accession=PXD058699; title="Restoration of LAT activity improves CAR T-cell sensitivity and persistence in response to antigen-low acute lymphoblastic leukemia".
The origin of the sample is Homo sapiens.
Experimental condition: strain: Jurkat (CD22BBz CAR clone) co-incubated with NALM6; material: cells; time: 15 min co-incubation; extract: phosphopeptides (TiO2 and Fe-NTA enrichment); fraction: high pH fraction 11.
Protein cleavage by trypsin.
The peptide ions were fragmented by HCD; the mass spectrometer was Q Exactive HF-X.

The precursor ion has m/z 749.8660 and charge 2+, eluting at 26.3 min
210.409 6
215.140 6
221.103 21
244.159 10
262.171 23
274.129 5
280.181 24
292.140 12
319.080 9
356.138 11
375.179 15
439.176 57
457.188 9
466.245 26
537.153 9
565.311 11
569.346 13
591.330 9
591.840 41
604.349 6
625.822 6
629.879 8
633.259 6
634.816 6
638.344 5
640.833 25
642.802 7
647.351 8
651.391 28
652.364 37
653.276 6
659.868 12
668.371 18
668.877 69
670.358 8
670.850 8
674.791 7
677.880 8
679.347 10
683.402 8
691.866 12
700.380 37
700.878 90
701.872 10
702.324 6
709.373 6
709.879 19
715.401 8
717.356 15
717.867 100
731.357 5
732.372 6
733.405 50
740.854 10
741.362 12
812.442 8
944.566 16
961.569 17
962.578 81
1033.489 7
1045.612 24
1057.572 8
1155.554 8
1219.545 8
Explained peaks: 262.171 [y2-H2O], 280.181 [y2], 292.140 [b3-CH4SO], 319.080 [int(HT[Phospho])], 356.138 [b3], 439.176 [b4-H3PO4], 466.245 [y4], 537.153 [b4], 565.311 [y5], 591.840 [y11-H3PO4++], 625.822 [b12-H3PO4++], 640.833 [y11++], 674.791 [b12++], 700.878 [prec-H3PO4++], 702.324 [b6-CH4SO], 715.401 [y7-H2O], 717.867 [prec-CH4SO++], 733.405 [y7], 740.854 [prec-H2O++], 741.362 [prec-NH3++], 944.566 [y9-H2O], 962.578 [y9], 1033.489 [b9], 1045.612 [y10-H3PO4], 1155.554 [b11-CH4SO], 1219.545 [b11]
Putative peptide: AM[Oxidation]HT[Phospho]PK[Label:2H(4)]PAVGEEK[Label:2H(4)]
Conf.: almost certain, 99%
Competing matches: n/a
Intensity explained: 58%
Cleavages seen: 8 of 12
Taxon: Homo sapiens
Observed mass: 1497.717 Da